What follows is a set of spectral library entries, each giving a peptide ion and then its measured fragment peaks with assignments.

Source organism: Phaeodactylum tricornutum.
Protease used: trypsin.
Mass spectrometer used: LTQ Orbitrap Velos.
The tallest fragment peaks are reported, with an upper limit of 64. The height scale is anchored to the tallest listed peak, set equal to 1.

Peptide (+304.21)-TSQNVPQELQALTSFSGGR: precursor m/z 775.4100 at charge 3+
(101.071, 0.05) immonium Q
(110.071, 0.05)
(136.076, 0.06)
(175.119, 0.06) y1
(201.184, 0.06)
(203.185, 0.03)
(219.194, 0.06)
(221.194, 0.05)
(226.118, 0.20) int PQ
(242.150, 0.04) int LQ
(258.107, 0.04) int QE
(289.161, 0.04) y3
(302.171, 0.04) int LTS
(305.208, 0.06)
(327.165, 0.03)
(355.161, 0.43) int PQE
(368.199, 0.09)
(376.190, 0.06) y4
(406.254, 0.06) b1
(417.737, 0.07)
(418.292, 0.04)
(440.247, 0.04)
(451.314, 0.08)
(468.246, 0.07) int PQEL
(493.295, 0.03) b2
(523.262, 0.07) y5
(548.371, 0.04)
(562.348, 0.03)
(594.810, 0.07)
(596.302, 0.10) int PQELQ
(603.324, 0.03)
(610.293, 0.16) y6
(621.348, 0.08) b3
(653.456, 0.04)
(667.344, 0.04) int PQELQA
(675.434, 0.08)
(693.339, 0.03) y7-H2O
(707.395, 0.06) a4
(711.341, 0.33) y7
(734.386, 0.05)
(735.391, 0.56) b4
(743.897, 0.04)
(745.882, 0.06) y14(2+)
(746.488, 0.04)
(750.902, 0.05)
(768.734, 0.04)
(806.466, 0.16) a5
(818.441, 0.03)
(824.426, 0.29) y8
(833.459, 0.08)
(834.458, 1.00) b5
(862.412, 0.07)
(895.463, 0.38) y9
(975.498, 0.07)
(990.540, 0.07)
(1006.493, 0.07) y10-NH3
(1023.521, 0.30) y10
(1059.561, 0.07) b7
(1136.604, 0.13) y11
(1188.609, 0.12) b8
(1265.636, 0.09) y12
(1301.687, 0.05) b9
(1472.770, 0.04)
(1490.758, 0.23) y14
Confidence: almost certain

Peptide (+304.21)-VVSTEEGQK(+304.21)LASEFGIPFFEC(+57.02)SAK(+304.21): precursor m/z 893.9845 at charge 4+
(133.043, 0.02) immonium C(cam)
(143.099, 0.02)
(147.110, 0.02)
(201.184, 0.03)
(217.133, 0.13) int PF-CO
(219.194, 0.09)
(221.194, 0.05)
(245.128, 0.13) int PF
(277.119, 0.03) int EF
(305.212, 0.04) cleaved tag
(364.205, 0.02)
(385.211, 0.08) y4(2+)
(392.198, 0.07) int PFF
(404.278, 0.06) b1
(430.302, 0.02)
(449.731, 0.02) y5(2+)
(451.316, 0.19) y1
(452.312, 0.03)
(493.246, 0.03)
(503.349, 0.06) b2
(521.239, 0.11) int PFFE
(522.353, 0.16) y2
(522.969, 0.07)
(523.768, 0.02)
(560.661, 0.03)
(584.349, 0.04)
(584.675, 0.04)
(609.384, 0.19) y3
(636.320, 0.03) y8-H2O(2+)
(644.835, 0.02)
(645.327, 0.66) y8(2+)
(651.017, 0.02)
(653.281, 0.03)
(681.272, 0.03) int PFFEC(+57.02)
(724.390, 0.02)
(762.432, 0.02)
(769.415, 0.21) y4
(783.948, 0.12) b9(2+)
(820.464, 0.02) b5
(840.488, 0.10) b10(2+)
(876.011, 0.14) b11(2+)
(898.458, 0.18) y5
(910.526, 0.02) b12-H2O(2+)
(919.515, 0.04) b12(2+)
(949.505, 0.02) b6
(984.045, 0.13) b13(2+)
(1045.525, 0.15) y6
(1047.513, 0.03)
(1057.576, 0.07) b14(2+)
(1077.088, 0.02) b15-H2O(2+)
(1077.561, 0.02) b15-NH3(2+)
(1085.596, 0.04)
(1086.092, 0.70) b15(2+)
(1090.243, 0.02)
(1128.635, 0.13)
(1134.606, 0.03) b8
(1142.151, 0.05)
(1142.632, 1.00) b16(2+)
(1192.585, 0.04) y7
(1264.680, 0.06) b18(2+)
(1289.648, 0.34) y8
(1402.765, 0.02) b20(2+)
(1403.240, 0.05)
(1403.762, 0.04)
Confidence: almost certain

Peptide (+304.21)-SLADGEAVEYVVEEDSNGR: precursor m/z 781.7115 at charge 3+
(102.055, 0.17) immonium E
(110.071, 0.06)
(136.076, 0.79) immonium Y
(141.095, 0.04)
(143.101, 0.04)
(143.118, 0.05) int AV-CO
(157.098, 0.04)
(159.104, 0.04)
(171.113, 0.06) int AV
(175.119, 0.10) y1
(187.071, 0.07) int AD
(199.144, 0.04) int VV
(201.184, 0.08)
(203.182, 0.04)
(219.194, 0.11)
(221.194, 0.04)
(223.201, 0.05)
(229.118, 0.16) int VE
(232.141, 0.06) y2
(235.144, 0.07) int YV-CO
(253.079, 0.07)
(263.138, 0.06) int YV
(265.118, 0.06) int EY-CO
(293.113, 0.06) int EY
(300.155, 0.07) int LAD
(302.100, 0.05) int DGE
(305.209, 0.12) cleaved tag
(346.182, 0.04) y3
(392.181, 0.06) int VEY
(392.241, 0.09) b1
(418.294, 0.05)
(433.215, 0.29) y4
(439.230, 0.22)
(451.312, 0.12)
(474.749, 0.37)
(496.236, 0.06)
(505.326, 0.10) b2
(524.282, 0.21)
(548.242, 0.19) y5
(549.252, 0.05)
(576.361, 0.13) b3
(588.805, 0.06)
(677.284, 0.40) y6
(691.389, 0.23) b4
(748.406, 0.23) b5
(748.881, 0.04)
(749.957, 0.14)
(788.323, 0.08) y7-H2O
(806.326, 0.74) y7
(876.460, 0.06)
(877.451, 0.51) b6
(888.373, 0.05) y8-NH3
(905.395, 1.00) y8
(930.483, 0.06) b7-H2O
(947.489, 0.07)
(948.489, 0.88) b7
(998.560, 0.05)
(1004.463, 0.35) y9
(1047.556, 0.28) b8
(1167.527, 0.34) y10
(1175.602, 0.04)
(1176.601, 0.67) b9
(1296.562, 0.23) y11
(1339.664, 0.15) b10
Confidence: almost certain

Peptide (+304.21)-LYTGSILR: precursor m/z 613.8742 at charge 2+
(104.725, 0.05)
(110.071, 0.14)
(112.087, 0.07) immonium R-NH3
(136.075, 0.33) immonium Y
(141.092, 0.07)
(142.033, 0.05)
(143.100, 0.13)
(145.104, 0.14)
(147.110, 0.09)
(149.116, 0.08)
(153.111, 0.06)
(156.113, 0.07)
(158.092, 0.19) y1-NH3
(159.102, 0.10)
(159.639, 0.05)
(161.110, 0.08)
(163.110, 0.11)
(166.101, 0.41)
(175.118, 1.00) y1
(195.128, 0.09)
(201.184, 0.28)
(203.183, 0.18)
(205.188, 0.09)
(221.192, 0.06)
(231.741, 0.05)
(240.096, 0.06)
(240.134, 0.11)
(245.451, 0.05)
(246.108, 0.12) int TGS
(249.158, 0.07)
(257.092, 0.28)
(259.093, 0.22)
(262.555, 0.05)
(271.176, 0.19) y2-NH3
(288.205, 0.07) y2
(304.125, 0.06)
(305.211, 0.17) cleaved tag
(331.194, 0.07)
(341.182, 0.12)
(383.854, 0.05)
(390.297, 0.07) a1
(391.159, 0.09)
(398.446, 0.06)
(418.290, 0.35) b1
(449.638, 0.06)
(476.250, 0.05)
(486.234, 0.07)
(488.241, 0.09)
(504.242, 0.07)
(515.263, 0.05)
(545.336, 0.18) y5
(546.354, 0.07)
(581.355, 0.10) b2
(602.044, 0.05)
(628.382, 0.05) y6-H2O
(646.380, 0.16) y6
(662.318, 0.07)
(683.224, 0.05)
(739.416, 0.06) b4
(809.447, 0.36) y7
(846.509, 0.05)
(922.534, 0.59)
(1078.639, 0.08)
(1080.605, 0.09)
Confidence: almost certain

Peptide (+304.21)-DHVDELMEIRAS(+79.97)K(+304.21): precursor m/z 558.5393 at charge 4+
(110.071, 0.24) immonium H
(141.093, 0.06)
(145.106, 0.05)
(153.109, 0.07)
(175.118, 0.09)
(201.183, 0.08)
(219.193, 0.14)
(221.193, 0.05)
(265.153, 0.18)
(278.648, 0.05)
(279.151, 1.00) b2(2+)
(305.208, 0.05) cleaved tag
(323.219, 0.05)
(328.683, 0.10) b3(2+)
(345.868, 0.06)
(386.198, 0.35) b4(2+)
(420.236, 0.26) b1
(421.226, 0.05)
(430.781, 0.08) y5-H3PO4(2+)
(439.785, 0.04)
(450.718, 0.28) b5(2+)
(451.315, 0.20) y1
(462.248, 0.05)
(477.262, 0.09)
(479.767, 0.14) y5(2+)
(495.300, 0.04) y6-H3PO4(2+)
(507.260, 0.18) b6(2+)
(508.828, 0.05)
(509.022, 0.29)
(509.276, 0.23)
(509.784, 0.06)
(518.306, 0.06)
(519.607, 0.11)
(525.281, 0.23)
(525.624, 0.17)
(529.537, 0.12)
(529.794, 0.12)
(533.287, 0.10)
(534.042, 0.62) precursor-H3PO4(4+)
(534.292, 0.74) precursor-H3PO4(4+)+i
(538.544, 0.16)
(538.798, 0.12)
(539.291, 0.06)
(543.050, 0.08)
(554.035, 0.15) precursor-H2O(4+)
(554.285, 0.09) precursor-NH3(4+)
(560.824, 0.20) y7-H3PO4(2+)
(571.974, 0.09)
(604.322, 0.05)
(609.809, 0.10) y7(2+)
(610.315, 0.13) y7(2+)+i
(617.368, 0.12) y8-H3PO4(2+)
(631.856, 0.05)
(637.307, 0.05) b8(2+)
(666.355, 0.06) y8(2+)
(681.887, 0.15) y9-H3PO4(2+)
(721.876, 0.05)
(730.371, 0.05)
(730.882, 0.08)
(738.880, 0.05)
(739.399, 0.68) y10-H3PO4(2+)
(788.387, 0.20) y10(2+)
(788.937, 0.33) y11-H3PO4(2+)
(797.957, 0.04)
Confidence: almost certain